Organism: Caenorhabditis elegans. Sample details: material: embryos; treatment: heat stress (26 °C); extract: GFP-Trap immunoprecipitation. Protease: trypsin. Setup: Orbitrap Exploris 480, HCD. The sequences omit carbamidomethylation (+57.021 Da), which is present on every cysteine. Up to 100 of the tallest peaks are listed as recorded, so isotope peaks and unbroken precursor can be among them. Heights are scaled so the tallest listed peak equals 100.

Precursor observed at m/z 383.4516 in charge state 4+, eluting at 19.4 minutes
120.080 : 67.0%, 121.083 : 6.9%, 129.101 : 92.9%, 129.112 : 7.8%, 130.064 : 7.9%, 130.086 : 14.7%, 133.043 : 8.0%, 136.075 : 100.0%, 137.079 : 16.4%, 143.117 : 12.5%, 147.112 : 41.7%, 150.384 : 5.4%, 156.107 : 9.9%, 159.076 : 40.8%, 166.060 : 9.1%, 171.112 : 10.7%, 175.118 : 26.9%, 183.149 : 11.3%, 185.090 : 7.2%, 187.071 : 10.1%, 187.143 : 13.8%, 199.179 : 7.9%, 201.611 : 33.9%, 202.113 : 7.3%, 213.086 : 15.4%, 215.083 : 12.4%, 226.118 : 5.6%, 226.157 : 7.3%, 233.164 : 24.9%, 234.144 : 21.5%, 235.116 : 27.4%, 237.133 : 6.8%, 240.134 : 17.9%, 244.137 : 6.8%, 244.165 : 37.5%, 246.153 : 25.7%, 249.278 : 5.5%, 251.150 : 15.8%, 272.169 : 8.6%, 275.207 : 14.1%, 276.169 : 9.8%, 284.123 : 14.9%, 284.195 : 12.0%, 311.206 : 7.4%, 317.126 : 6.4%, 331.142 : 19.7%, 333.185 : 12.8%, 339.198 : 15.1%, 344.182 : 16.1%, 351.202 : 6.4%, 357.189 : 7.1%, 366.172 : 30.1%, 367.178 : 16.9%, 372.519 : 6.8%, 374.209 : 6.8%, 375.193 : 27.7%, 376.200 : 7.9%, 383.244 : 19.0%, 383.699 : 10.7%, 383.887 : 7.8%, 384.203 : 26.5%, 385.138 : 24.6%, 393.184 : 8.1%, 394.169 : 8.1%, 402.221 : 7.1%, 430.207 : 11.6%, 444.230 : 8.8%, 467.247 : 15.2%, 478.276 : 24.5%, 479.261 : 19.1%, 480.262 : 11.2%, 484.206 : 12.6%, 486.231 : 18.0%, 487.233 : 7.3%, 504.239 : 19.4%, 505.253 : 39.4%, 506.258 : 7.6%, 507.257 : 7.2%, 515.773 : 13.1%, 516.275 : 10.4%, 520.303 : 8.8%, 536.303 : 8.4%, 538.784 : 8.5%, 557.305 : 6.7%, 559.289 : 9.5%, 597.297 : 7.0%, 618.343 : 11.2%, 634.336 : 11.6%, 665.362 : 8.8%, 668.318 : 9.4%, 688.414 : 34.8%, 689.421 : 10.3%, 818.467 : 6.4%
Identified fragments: y1 +K (147.112); y4 +HHV (520.303); y5 +N (634.336); y6++ +I (374.209); y7 +A (818.467); y8++ +D (467.247); y9++ +P (515.773); y9+++ (344.182); b2 +IG (171.112); b3 +C (331.142); b4 +V (430.207); y1-H2O (129.101); y1-NH3 (130.086); a2 (143.117); C(cam) immonium (133.043); y9++ 13C (516.275)
Top hit: IGCVAPDAINHHVK
Certainty: 90%
Mods: only the fixed ones | Calculated monoisotopic mass: 1529.7773 Da | Precursor error: +0.0 ppm | Share of listed intensity explained: 20% | Bond coverage: 10 of 13 | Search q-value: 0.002 | Source protein: Protein kinase domain-containing protein (hpo-11, G5ED17) | Location: 195-208 | Protein's organism: Caenorhabditis elegans | Measured neutral mass: 1529.777 Da